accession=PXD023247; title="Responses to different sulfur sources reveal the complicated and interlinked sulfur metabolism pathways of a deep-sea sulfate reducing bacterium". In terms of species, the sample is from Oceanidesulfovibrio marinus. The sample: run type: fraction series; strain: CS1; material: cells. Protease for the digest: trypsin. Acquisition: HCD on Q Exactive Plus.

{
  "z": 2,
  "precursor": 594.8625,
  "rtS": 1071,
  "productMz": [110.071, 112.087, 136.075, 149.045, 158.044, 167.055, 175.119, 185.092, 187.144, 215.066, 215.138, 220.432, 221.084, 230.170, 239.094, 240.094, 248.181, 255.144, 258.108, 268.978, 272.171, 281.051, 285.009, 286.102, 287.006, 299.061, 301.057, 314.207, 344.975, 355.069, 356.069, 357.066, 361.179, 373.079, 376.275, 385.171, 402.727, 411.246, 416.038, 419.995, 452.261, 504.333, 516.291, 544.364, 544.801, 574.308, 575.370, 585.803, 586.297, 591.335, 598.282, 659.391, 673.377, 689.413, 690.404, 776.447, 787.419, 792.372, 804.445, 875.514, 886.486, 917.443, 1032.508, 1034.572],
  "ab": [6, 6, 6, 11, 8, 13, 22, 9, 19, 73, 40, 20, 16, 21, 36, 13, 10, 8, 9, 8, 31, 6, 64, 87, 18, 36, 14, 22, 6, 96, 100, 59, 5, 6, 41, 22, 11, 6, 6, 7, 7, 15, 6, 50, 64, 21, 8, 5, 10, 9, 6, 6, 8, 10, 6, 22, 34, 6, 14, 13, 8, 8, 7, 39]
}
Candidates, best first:
1. TLVVSNAQK[TMT6plex] (prob. 0.90)
Chemical formula: C49[13C]4H94N13[15N]O16
Bonds covered: 7 of 8
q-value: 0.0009
Residues the ladder does not order: T1-L2
Identified fragments:
| m/z | ion |
|---|---|
| 376.275 | y1 |
| 504.333 | y2 |
| 575.370 | y3 |
| 689.413 | y4 |
| 776.447 | y5 |
| 875.514 | y6 |
| 215.138 | b2 |
| 314.207 | b3 |
| 187.144 | a2 |
| 230.170 | whole tag |